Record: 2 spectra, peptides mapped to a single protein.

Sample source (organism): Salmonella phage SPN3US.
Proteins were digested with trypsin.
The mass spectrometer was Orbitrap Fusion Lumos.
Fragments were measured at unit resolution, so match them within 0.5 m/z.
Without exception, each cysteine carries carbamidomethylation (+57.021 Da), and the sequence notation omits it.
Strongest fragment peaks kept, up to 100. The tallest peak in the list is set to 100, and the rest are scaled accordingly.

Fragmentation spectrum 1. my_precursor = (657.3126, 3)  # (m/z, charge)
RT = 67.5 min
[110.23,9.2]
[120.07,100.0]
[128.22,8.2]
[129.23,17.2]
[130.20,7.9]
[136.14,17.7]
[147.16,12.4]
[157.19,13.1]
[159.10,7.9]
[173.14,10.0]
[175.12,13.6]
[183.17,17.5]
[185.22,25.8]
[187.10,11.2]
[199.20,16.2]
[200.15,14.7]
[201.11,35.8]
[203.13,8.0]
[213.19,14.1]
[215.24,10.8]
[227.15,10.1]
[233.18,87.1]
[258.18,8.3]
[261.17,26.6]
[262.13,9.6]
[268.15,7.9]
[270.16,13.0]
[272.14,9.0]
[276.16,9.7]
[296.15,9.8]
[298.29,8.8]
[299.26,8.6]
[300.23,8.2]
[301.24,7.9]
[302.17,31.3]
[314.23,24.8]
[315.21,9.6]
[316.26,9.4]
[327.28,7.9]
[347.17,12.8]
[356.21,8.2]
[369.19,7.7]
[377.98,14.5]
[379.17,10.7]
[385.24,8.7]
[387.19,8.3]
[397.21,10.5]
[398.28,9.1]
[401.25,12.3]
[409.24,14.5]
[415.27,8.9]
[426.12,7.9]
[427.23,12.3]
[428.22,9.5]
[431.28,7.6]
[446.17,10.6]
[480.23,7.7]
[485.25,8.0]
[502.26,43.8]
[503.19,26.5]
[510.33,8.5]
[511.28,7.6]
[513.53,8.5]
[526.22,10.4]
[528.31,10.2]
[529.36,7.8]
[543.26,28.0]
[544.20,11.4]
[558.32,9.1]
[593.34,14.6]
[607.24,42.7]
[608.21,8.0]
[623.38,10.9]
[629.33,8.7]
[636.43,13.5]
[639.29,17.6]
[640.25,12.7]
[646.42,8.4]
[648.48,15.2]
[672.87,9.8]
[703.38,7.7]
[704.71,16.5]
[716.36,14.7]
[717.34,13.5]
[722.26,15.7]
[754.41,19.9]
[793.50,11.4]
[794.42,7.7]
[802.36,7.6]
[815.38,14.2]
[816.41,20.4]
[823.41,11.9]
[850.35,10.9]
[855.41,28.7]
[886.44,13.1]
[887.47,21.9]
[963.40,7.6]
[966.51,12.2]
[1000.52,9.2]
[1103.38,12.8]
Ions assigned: F immonium at 120.07; y(1) at 147.16; a(2) at 233.18; b(2) at 261.17; y(3) at 409.24; y(4) at 510.33; y(5) at 607.24; y(5)+i at 608.21; y(12)(2+) at 704.71; y(6) at 722.26; y(13)(2+) at 754.41; y(7) at 850.35; y(8) at 963.40
What it could be:
* FLSDVVCADLKDPTM[Oxidation]DK (confidence 0.99)

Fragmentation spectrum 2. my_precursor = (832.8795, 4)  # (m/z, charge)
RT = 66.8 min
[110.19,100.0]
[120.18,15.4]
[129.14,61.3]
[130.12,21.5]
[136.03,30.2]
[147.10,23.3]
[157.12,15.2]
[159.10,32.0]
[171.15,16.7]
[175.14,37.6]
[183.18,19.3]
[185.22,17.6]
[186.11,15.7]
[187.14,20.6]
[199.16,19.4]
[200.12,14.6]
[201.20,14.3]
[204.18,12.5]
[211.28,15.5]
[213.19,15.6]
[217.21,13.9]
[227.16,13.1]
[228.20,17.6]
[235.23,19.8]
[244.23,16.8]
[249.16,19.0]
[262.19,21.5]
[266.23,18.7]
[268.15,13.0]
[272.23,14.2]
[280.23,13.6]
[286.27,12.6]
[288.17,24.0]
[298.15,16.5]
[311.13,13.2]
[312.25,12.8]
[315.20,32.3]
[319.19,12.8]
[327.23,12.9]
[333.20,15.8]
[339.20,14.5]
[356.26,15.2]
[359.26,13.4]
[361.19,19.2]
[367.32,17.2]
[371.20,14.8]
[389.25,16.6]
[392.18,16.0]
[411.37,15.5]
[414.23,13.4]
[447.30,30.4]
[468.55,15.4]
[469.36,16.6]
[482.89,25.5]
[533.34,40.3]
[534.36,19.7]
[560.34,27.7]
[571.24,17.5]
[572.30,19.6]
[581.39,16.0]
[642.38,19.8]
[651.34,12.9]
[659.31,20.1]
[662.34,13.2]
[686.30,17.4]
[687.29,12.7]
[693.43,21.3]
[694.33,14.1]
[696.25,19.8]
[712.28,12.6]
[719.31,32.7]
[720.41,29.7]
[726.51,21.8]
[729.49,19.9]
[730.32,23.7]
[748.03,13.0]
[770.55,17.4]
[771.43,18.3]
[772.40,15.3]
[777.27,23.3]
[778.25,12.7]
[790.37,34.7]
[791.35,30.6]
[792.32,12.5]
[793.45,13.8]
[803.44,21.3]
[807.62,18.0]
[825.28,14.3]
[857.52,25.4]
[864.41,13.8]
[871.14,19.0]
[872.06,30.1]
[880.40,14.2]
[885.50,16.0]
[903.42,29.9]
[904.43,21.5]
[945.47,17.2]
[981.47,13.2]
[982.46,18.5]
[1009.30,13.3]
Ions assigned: H immonium at 110.19; F immonium at 120.18; a(1) at 129.14; y(1)-18 at 157.12; y(1) at 175.14; b(5)(2+) at 286.27; y(2) at 288.17; b(3) at 327.23; y(3)-18 at 371.20; y(3) at 389.25; y(5) at 533.34; b(5) at 571.24; y(6) at 662.34; b(6) at 686.30; b(12)(2+) at 693.43; y(7) at 719.31; y(8) at 790.37; y(9) at 903.42; y(9)+i at 904.43
What it could be:
* RGLEDDEGSECHAFHPLCESVLAGESGTIR (confidence 0.99)

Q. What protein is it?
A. Uncharacterized protein (SPN3US_0032, G5DEC5).

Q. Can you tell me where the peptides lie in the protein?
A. RGLEDDEGSECHAFHPLCESVLAGESGTIR (52-81), FLSDVVCADLKDPTMDK (120-136).

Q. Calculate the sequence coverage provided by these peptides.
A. The covered part amounts to 47 of 455 residues (10%).